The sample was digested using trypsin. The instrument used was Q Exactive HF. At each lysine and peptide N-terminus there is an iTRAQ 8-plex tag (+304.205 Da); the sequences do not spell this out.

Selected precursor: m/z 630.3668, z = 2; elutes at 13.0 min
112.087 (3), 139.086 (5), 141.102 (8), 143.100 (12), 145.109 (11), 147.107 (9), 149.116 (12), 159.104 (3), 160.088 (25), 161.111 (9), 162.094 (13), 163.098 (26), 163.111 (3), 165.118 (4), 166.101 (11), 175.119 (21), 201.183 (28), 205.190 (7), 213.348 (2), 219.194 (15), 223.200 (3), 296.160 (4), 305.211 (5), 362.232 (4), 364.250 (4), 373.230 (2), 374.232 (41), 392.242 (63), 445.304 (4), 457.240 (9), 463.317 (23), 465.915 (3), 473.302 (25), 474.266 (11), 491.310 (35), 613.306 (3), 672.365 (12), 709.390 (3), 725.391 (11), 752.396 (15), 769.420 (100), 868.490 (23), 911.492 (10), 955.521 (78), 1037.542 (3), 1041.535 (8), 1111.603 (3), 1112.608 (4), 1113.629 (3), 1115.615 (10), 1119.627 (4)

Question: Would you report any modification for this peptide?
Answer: Negative.

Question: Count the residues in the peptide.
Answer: Peptide length = 9 residues.

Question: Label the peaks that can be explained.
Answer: 175.12 y1; 474.27 y4; 672.37 y6; 769.42 y7; 868.49 y8; 392.24 b1; 491.31 b2; 457.24 y4-NH3; 752.40 y7-NH3; 473.30 b2-H2O; 364.25 a1; 463.32 a2; 296.16 int. PPT; 112.09 immonium R-NH3; 305.21 whole tag

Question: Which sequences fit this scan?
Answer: SVPPTPTTR
Confidence: 0.98
Other candidates: none close

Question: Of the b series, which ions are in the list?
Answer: b1 and b2.

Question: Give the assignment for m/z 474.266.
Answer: You are looking at y4 at m/z 474.266, which corresponds to the last 4 residues (PTTR), charge 1+.

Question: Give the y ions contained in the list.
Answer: y1, y4, y6, y7 and y8.